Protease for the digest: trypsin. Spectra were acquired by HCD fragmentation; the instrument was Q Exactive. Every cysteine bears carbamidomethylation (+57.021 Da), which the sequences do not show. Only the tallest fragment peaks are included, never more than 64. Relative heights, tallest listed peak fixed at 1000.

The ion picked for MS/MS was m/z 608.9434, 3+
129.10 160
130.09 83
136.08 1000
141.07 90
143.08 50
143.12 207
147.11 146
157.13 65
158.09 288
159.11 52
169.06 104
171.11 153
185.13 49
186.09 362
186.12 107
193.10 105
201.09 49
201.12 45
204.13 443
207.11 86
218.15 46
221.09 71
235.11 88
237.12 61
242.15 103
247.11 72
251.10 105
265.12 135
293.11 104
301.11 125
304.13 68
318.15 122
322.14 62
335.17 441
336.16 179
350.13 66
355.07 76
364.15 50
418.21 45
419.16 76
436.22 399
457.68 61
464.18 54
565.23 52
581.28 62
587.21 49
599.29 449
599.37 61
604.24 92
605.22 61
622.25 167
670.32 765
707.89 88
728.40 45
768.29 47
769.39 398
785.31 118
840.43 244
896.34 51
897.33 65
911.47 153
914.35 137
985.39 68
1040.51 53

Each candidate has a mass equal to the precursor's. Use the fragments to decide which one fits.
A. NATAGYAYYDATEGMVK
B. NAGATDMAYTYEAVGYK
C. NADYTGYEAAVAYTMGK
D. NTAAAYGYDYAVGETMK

C.

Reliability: confident, 99%
Assignments:
m/z 129.10: y_1-H2O
m/z 130.09: y_1-NH3
m/z 136.08: Y immonium
m/z 143.08: int AA
m/z 143.12: int AV-CO
m/z 147.11: y_1
m/z 158.09: a_2
m/z 169.06: b_2-NH3
m/z 171.11: int AV
m/z 186.09: b_2
m/z 186.12: y_2-H2O
m/z 193.10: int GY-CO
m/z 201.09: int EA
m/z 204.13: y_2
m/z 207.11: int AY-CO
m/z 221.09: int GY
m/z 235.11: int AY
m/z 237.12: int YT-CO
m/z 242.15: int AAV
m/z 247.11: int YT-H2O
m/z 265.12: int YT
m/z 293.11: int YE
m/z 301.11: b_3
m/z 304.13: int YTG-H2O
m/z 318.15: y_3-NH3
m/z 322.14: int YTG
m/z 335.17: y_3
m/z 336.16: int AYT
m/z 350.13: int ADY
m/z 364.15: int YEA
m/z 418.21: y_4-H2O
m/z 436.22: y_4
m/z 464.18: b_4
m/z 565.23: b_5
m/z 581.28: y_5-H2O
m/z 599.29: y_5
m/z 604.24: b_6-H2O
m/z 605.22: b_6-NH3
m/z 622.25: b_6
m/z 670.32: y_6
m/z 768.29: b_7-NH3
m/z 769.39: y_7
m/z 785.31: b_7
m/z 840.43: y_8
m/z 896.34: b_8-H2O
m/z 897.33: b_8-NH3
m/z 911.47: y_9
m/z 914.35: b_8
m/z 985.39: b_9
m/z 1040.51: y_10